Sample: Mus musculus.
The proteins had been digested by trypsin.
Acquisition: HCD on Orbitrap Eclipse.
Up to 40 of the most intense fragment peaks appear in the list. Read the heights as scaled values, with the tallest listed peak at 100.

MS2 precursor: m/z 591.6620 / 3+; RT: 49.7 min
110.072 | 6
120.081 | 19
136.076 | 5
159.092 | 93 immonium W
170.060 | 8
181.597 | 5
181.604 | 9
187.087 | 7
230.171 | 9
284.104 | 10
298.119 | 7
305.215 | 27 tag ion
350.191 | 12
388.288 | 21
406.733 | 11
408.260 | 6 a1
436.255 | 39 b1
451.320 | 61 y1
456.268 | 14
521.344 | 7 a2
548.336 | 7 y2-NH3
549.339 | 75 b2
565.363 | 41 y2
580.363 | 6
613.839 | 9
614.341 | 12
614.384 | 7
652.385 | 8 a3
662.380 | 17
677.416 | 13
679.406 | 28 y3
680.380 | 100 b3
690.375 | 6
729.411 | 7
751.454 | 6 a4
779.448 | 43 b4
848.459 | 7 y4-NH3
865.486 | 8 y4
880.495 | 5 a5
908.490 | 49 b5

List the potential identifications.
[+304.2071]-MLMVEWNNK[+304.2071]
Confidence: 99%
Next best: none

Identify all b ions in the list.
b1, b2, b3, b4 and b5.